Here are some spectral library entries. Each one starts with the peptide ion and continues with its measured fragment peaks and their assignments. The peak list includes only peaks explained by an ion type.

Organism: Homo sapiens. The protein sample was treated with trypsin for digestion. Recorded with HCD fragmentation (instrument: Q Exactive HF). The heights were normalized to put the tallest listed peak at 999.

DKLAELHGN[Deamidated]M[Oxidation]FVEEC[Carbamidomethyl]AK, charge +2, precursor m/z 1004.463
147.113:136 "y1"
185.128:51 "internal LA"
218.150:165 "y2"
226.118:126 "b2-H2O"
232.075:52 "internal C[Carbamidomethyl]A"
244.129:199 "b2"
314.171:113 "internal LAE"
339.202:228 "b3-H2O"
357.213:170 "b3"
378.180:471 "y3"
401.112:58 "internal EEC[Carbamidomethyl]-H2O"
419.120:55 "internal EEC[Carbamidomethyl]"
427.254:69 "internal LAEL"
428.251:161 "b4"
451.227:49 "internal AELH"
489.214:114 "y4-H2O"
507.222:313 "y4"
539.279:64 "b5-H2O"
557.293:280 "b5"
618.252:73 "y5-H2O"
636.263:389 "y5"
642.383:94 "a6"
669.780:77 "y11++"
670.377:241 "b6"
735.332:144 "y6"
751.357:51 "b13++"
779.440:267 "a7"
789.419:67 "b7-H2O"
790.410:48 "b7-NH3"
794.357:91 "y14-CH4SO++"
807.437:496 "b7"
826.358:85 "y14++"
850.902:149 "y15-CH4SO++"
864.462:161 "b8"
882.397:213 "y7"
882.910:87 "y15++"
914.951:104 "y16-CH4SO++"
946.948:124 "y16++"
965.438:308 "y8-CH4SO"
972.465:999 "precursor-CH4SO++"
979.484:262 "b9"
995.459:168 "precursor-H2O++"
1029.438:217 "y8"
1062.518:77 "b10-CH4SO"
1080.469:155 "y9-CH4SO"
1126.509:49 "b10"
1137.493:514 "y10-CH4SO"
1144.463:98 "y9"
1201.493:326 "y10"
1209.593:55 "b11-CH4SO"
1256.544:63 "b11-NH3"
1273.569:226 "b11"
1274.552:481 "y11-CH4SO"
1338.553:315 "y11"
1372.668:97 "b12"
1387.638:162 "y12-CH4SO"
1437.702:74 "b13-CH4SO"
1451.642:131 "y12"
1501.695:83 "b13"
1566.752:106 "b14-CH4SO"
1580.667:55 "y13"
1630.751:65 "b14"
ID confidence: 0.99

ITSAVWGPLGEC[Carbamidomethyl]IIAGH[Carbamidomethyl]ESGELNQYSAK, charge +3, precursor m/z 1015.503
215.139:163 "b2"
218.150:32 "y2"
242.113:208 "internal TSA-H2O"
258.143:127 "internal SAV"
260.124:197 "internal TSA"
268.166:34 "internal GPL"
284.160:255 "b3-H2O"
302.170:62 "b3"
305.182:241 "y3"
345.213:55 "a4"
355.198:452 "b4-H2O"
359.192:400 "internal TSAV"
373.207:230 "b4"
397.207:56 "internal PLGE"
444.226:48 "internal SAVW"
444.283:132 "a5"
454.263:92 "b5-H2O"
460.186:32 "internal LGEC[Carbamidomethyl]"
468.246:209 "y4"
472.277:164 "b5"
596.304:110 "y5"
640.335:67 "b6-H2O"
658.357:109 "b6"
710.346:167 "y6"
715.377:118 "b7"
774.347:50 "y14++"
823.427:135 "y7"
967.455:147 "y17++"
1009.491:93 "y9"
1031.975:80 "y18++"
1060.495:295 "y19++"
1096.529:71 "y10"
1097.536:89 "y10 isotope"
1117.029:78 "y20++"
1156.554:88 "y21-H2O++"
1165.561:729 "y21++"
1185.564:199 "y22-NH3++"
1194.072:999 "y22++"
1225.573:61 "y11"
1278.113:32 "y23-H2O++"
1278.613:172 "y23-NH3++"
1287.121:812 "y23++"
1336.649:129 "y24++"
1419.647:78 "y12"
1459.652:69 "y13-NH3"
1476.667:268 "y13"
1530.686:80 "y14-NH3"
1547.707:318 "y14"
1643.784:33 "y15-NH3"
1660.807:170 "y15"
1773.872:71 "y16"
1933.902:84 "y17"
2119.950:52 "y19"
ID confidence: 0.90